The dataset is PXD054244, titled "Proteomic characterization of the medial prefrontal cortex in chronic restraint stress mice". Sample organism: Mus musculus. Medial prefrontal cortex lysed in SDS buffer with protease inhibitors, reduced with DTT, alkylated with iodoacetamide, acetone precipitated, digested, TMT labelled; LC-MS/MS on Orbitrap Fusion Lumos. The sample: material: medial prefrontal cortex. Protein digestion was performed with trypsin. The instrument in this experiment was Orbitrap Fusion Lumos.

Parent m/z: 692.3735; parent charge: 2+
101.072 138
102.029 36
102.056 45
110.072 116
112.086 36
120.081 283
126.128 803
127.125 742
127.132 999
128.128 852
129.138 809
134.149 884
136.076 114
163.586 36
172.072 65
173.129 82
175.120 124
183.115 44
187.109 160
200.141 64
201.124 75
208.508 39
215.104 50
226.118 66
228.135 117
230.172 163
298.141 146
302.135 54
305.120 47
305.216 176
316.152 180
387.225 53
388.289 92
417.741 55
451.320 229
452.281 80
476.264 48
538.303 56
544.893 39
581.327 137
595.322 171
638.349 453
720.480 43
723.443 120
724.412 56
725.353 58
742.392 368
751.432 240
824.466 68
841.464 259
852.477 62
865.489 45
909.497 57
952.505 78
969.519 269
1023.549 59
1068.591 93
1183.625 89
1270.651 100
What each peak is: 101.072 Imm-Q, 112.086 Imm-R-NH3, 120.081 Imm-F, 136.076 Imm-Y, 173.129 a2+, 175.120 y1+, 183.115 b2-H2O+, 201.124 b2+, 298.141 b3-H2O+, 302.135 internal SDV, 316.152 b3+, 476.264 y8-H2O++, 538.303 y4+, 595.322 y5+, 742.392 y6+, 841.464 y7+, 952.505 y8-NH3+, 969.519 y8+, 1068.591 y9+, 1183.625 y10+, 1270.651 y11+
Ranked matches: {"ISDVQVFGYSLR": 0.99}
Mods: none; Chemical formula: C63H98N16O19; Explained intensity: 25%; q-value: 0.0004; Precursor neutral mass: 1382.732 Da